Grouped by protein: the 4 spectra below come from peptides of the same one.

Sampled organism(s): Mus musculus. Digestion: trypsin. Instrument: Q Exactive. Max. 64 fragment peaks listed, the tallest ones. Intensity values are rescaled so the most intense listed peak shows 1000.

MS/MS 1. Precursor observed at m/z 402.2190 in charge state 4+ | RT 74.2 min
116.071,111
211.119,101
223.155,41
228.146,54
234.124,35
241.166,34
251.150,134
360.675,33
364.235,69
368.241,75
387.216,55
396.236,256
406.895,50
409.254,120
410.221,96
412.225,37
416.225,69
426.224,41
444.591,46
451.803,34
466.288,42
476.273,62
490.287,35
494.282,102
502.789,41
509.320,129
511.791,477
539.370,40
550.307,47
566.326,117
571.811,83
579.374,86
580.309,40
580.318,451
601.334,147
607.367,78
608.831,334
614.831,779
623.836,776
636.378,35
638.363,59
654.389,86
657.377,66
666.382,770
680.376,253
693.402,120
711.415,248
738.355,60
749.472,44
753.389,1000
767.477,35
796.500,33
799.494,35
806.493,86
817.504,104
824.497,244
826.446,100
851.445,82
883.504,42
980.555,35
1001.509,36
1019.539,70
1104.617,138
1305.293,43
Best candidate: ARPALEDLRHSLMP (99%)
Assigned peaks: y1+ (116.071), b2+ (228.146), b4+ (396.236), b5+ (509.320), b6+ (638.363), b7+ (753.389), b9++ (511.791), b10++ (580.318), b10+++ (387.216), b11++ (623.836), b11+++ (416.225), b12++ (680.376), b2-NH3+ (211.119), b9-H2O++ (502.789), b10-NH3++ (571.811), b11-H2O++ (614.831), a4+ (368.241), int(LRHS) (494.282)

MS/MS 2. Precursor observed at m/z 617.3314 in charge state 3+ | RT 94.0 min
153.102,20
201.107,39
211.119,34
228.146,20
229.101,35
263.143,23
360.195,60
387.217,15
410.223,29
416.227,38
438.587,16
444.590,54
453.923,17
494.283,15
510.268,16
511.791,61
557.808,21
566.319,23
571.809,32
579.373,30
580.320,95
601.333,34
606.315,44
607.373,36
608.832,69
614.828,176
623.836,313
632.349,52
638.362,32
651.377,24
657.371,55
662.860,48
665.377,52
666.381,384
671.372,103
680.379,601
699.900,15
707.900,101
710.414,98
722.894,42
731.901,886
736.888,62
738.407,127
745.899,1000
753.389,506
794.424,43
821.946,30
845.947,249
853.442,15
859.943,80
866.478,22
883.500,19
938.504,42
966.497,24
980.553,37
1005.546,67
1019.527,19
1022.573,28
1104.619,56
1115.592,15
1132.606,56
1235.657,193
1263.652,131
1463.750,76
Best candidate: ARPALEDLRHSLMPML (99%)
Assigned peaks: y2+ (263.143), y3+ (360.195), b2+ (228.146), b6+ (638.362), b7+ (753.389), b8+ (866.478), b9+ (1022.573), b9++ (511.791), b10++ (580.320), b11++ (623.836), b12++ (680.379), b13++ (745.899), b14++ (794.424), b15++ (859.943), y8-H2O+ (966.497), b2-NH3+ (211.119), b9-NH3+ (1005.546), b10-NH3++ (571.809), b11-H2O++ (614.828), b12-H2O++ (671.372), b13-H2O++ (736.888), int(MP-CO) (201.107), int(MP) (229.101), int(LRHS) (494.283)

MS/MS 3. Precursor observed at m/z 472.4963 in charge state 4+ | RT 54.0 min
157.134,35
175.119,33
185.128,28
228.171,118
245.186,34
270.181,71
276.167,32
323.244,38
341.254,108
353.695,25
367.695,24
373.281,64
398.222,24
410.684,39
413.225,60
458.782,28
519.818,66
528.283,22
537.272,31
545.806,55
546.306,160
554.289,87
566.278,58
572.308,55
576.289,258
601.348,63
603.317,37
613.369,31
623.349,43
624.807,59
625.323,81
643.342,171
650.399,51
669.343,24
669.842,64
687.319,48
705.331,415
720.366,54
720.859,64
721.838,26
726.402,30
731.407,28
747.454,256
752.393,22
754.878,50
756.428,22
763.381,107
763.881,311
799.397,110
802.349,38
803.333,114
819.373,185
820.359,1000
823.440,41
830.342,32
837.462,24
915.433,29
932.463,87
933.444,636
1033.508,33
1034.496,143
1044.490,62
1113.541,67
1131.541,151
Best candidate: LAELKSNPTLN[Deamidated]EYHTR (99%)
Assigned peaks: y1+ (175.119), y2+ (276.167), y3+ (413.225), y4+ (576.289), y5+ (705.331), y6+ (820.359), y6++ (410.684), y7+ (933.444), y8+ (1034.496), y9+ (1131.541), y9++ (566.278), b2+ (185.128), b7+ (756.428), y5-H2O+ (687.319), y6-H2O+ (802.349), y6-NH3+ (803.333), y7-H2O+ (915.433), y9-H2O+ (1113.541), a2+ (157.134)

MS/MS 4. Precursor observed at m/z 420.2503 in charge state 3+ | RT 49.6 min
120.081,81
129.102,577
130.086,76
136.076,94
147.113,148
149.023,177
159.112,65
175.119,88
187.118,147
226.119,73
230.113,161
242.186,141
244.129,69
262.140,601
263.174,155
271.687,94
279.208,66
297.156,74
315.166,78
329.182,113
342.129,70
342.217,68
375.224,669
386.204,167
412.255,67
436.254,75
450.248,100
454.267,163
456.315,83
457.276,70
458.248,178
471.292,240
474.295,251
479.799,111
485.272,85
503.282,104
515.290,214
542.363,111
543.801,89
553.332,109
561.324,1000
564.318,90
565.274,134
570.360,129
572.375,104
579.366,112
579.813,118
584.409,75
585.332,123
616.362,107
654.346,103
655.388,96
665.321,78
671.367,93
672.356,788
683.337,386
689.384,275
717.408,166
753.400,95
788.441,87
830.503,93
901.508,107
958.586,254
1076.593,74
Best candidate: LKTQVQSVIDK (99%)
Assigned peaks: y1+ (147.113), y2+ (262.140), y3+ (375.224), y4+ (474.295), y5+ (561.324), y6+ (689.384), b2+ (242.186), b4+ (471.292), b5+ (570.360), y1-H2O+ (129.102), y1-NH3+ (130.086), y2-H2O+ (244.129), y6-H2O+ (671.367), y6-NH3+ (672.356), y8-NH3++ (450.248), y10-H2O++ (564.318), b4-NH3+ (454.267), b5-NH3+ (553.332), a5+ (542.363), int(TQ) (230.113), int(VQS-H2O) (297.156), int(VQS) (315.166), int(TQV) (329.182), int(KTQV) (457.276)

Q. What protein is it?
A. Apolipoprotein A-I (Apoa1, Q00623).

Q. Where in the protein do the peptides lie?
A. LAELKSNPTLNEYHTR (201-216), ARPALEDLRHSLMP (228-241), ARPALEDLRHSLMPML (228-243), LKTQVQSVIDK (246-256).

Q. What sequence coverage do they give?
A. They account for 43 of the protein's 264 residues (16%).